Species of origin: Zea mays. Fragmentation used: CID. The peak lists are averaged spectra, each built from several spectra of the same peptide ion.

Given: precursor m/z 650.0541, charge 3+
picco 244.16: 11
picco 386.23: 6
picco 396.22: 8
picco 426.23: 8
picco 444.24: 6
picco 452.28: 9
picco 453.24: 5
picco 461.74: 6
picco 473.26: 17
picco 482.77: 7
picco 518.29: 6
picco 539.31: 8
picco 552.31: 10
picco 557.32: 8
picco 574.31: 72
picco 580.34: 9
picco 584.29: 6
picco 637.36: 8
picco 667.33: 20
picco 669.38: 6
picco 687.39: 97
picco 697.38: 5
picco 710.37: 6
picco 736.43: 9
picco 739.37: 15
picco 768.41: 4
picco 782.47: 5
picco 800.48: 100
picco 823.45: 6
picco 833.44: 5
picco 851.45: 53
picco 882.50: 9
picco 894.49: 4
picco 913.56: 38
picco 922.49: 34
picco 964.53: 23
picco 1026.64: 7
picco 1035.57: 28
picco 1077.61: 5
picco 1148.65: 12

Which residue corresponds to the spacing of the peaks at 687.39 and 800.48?
The spacing of 113.09 matches leucine or isoleucine (L/I), whose residue mass is 113.08.

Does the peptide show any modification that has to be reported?
No modifications to list.

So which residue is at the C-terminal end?
Lysine (K).

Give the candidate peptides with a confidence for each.
LAPAVQGVDALIILTSAAPK
Match confidence: 0.99

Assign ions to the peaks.
244.16 y2, 386.23 y4, 396.22 internal-PAVQ, 452.28 b5, 453.24 internal-PAVQG, 473.26 y5, 552.31 internal-PAVQGV, 574.31 y6, 580.34 b6, 637.36 b7, 669.38 y7-H2O, 687.39 y7, 736.43 b8, 782.47 y8-H2O, 800.48 y8, 823.45 a9, 833.44 b9-H2O, 851.45 b9, 882.50 y18^2+, 894.49 a10, 913.56 y9, 922.49 b10, 1026.64 y10, 1035.57 b11, 1148.65 b12

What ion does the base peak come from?
The ion y8 accounts for m/z 800.48: the last 8 residues (ILTSAAPK), charge 1+.

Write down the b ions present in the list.
b5, b6, b7, b8, b9, b10, b11 and b12.

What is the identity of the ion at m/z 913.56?
Peak at m/z 913.56, assigned y9: the last 9 residues (IILTSAAPK), charge 1+.